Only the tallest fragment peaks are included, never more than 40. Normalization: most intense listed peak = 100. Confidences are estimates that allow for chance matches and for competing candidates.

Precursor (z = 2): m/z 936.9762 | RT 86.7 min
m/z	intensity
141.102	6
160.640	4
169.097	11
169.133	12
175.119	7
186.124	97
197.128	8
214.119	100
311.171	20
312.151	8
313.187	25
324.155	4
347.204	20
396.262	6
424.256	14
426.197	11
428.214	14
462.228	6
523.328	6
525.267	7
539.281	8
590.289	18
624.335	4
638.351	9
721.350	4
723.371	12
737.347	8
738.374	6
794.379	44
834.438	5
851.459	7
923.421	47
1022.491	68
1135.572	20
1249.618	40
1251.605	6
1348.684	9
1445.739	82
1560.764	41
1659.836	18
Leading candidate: NVVDPVNIVEGFGADTAR
Chance of being right: 0.98
Other candidates: none in contention
Modified residues: none
Chemical formula: C81H129N23O28
Precursor mass error: +0.1 ppm
Intensity explained: 92%
Backbone bonds with an ion: 13 of 17
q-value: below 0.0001
Observed mass: 1871.938 Da
Stretches of unproven order: N1-V2, G11-F12, G13-A14, T16-A17
Labelled peaks:
- int. PV-28, 169.13
- y1, 175.12
- a2, 186.12
- int. PV, 197.13
- b2, 214.12
- int. PVN, 311.17
- b3, 313.19
- y3, 347.20
- int. PVNI, 424.26
- int. DPVN, 426.20
- b4, 428.21
- y4, 462.23
- int. PVNIV, 523.33
- b5, 525.27
- y6, 590.29
- b6, 624.34
- b7-17, 721.35
- y14(2+), 723.37
- b7, 738.37
- y8, 794.38
- b8-17, 834.44
- b8, 851.46
- y9, 923.42
- y10, 1022.49
- y11, 1135.57
- y12, 1249.62
- y13, 1348.68
- y14, 1445.74
- y15, 1560.76
- y16, 1659.84

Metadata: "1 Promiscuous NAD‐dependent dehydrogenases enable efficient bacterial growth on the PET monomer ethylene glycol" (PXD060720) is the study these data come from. The biological source of the sample is Paracoccus denitrificans SD1. Experimental condition: material: cells. The protease used was trypsin. Mass spectrometer: Orbitrap Exploris 480. Fragmentation method: HCD.